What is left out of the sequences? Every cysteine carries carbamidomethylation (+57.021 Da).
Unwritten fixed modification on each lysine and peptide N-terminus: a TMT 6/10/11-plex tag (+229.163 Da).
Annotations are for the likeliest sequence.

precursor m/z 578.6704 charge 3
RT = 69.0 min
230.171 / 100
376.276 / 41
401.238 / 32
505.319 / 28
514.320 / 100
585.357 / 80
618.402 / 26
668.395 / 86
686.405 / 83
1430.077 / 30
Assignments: y1+ = 376.28, y2+ = 505.32, y3+ = 618.40, b2+ = 401.24, b3+ = 514.32, b4+ = 585.36, b5+ = 686.41, b5-H2O+ = 668.40, intact tag = 230.17
Assignment: GNLATLTSELEK (99%)
Modified residues: only the fixed ones; Molecular formula: C70[13C]8H134N16[15N]2O25; Calculated monoisotopic mass: 1732.9977 Da; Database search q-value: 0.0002; Protein match: Sarcolemma associated protein b isoform X1 (slmapb, A0A8M2B8Z6); Protein positions: 142-153; Species: Danio rerio; Precursor neutral mass: 1732.989 Da; Stretches of unproven order: G1-N2, L6-E9

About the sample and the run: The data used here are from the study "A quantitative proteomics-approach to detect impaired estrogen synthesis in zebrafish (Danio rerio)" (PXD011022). The sample was obtained from Danio rerio. Recorded for this sample: material: testis; time: 21 days exposure. Enzymatic digestion was performed using trypsin. The peptides were measured on Q Exactive.